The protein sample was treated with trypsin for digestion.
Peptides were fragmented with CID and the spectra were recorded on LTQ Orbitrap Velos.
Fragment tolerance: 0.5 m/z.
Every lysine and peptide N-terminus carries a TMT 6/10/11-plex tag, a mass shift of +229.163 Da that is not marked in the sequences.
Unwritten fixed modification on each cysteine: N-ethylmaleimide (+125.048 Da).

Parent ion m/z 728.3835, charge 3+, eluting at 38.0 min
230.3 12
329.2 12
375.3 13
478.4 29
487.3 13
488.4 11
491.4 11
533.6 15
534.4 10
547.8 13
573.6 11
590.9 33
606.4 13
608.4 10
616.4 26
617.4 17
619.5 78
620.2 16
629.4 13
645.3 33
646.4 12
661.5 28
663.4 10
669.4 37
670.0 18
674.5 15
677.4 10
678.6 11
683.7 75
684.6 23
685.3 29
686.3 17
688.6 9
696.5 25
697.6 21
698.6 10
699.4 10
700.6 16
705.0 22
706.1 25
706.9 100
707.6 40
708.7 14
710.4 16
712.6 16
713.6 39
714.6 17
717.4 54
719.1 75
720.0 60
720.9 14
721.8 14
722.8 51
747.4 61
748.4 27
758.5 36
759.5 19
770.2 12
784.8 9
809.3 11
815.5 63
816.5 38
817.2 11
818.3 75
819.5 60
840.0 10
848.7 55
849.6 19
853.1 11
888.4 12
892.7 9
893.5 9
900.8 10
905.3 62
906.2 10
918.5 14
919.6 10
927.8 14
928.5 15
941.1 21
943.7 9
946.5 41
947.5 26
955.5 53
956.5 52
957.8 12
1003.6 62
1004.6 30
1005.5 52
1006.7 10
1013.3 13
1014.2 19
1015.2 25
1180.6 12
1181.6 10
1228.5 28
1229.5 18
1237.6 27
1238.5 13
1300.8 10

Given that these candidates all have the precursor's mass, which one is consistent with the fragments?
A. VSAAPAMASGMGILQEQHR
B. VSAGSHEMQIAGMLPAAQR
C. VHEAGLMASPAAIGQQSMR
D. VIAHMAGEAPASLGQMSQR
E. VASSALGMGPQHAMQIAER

Option E: VASSALGMGPQHAMQIAER. b and y ion matches: 9 for A, 9 for B, 9 for C, 8 for D and 29 for E.

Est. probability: 0.99
Peaks accounted for:
y3 375.3
y5 616.4
y6 747.4
y7 818.3
y8 955.5
y8(2+) 478.4
y10 1180.6
y10(2+) 590.9
y11 1237.6
y11(2+) 619.5
y13(2+) 713.6
y14(2+) 770.2
y17(2+) 892.7
b1 329.2
b3 487.3
b5 645.3
b6 758.5
b7 815.5
b8 946.5
b9 1003.6
b12(2+) 683.7
b13(2+) 719.1
b16(2+) 905.3
b12-H2O(2+) 674.5
b15(2+) or y16(2+) 848.7
parent-H2O(3+) 722.8
b5 13C 646.4
y6 13C 748.4
b6 13C 759.5
b7 13C 816.5
b8 13C 947.5
b9 13C 1004.6
y10 13C 1181.6
y11 13C 1238.5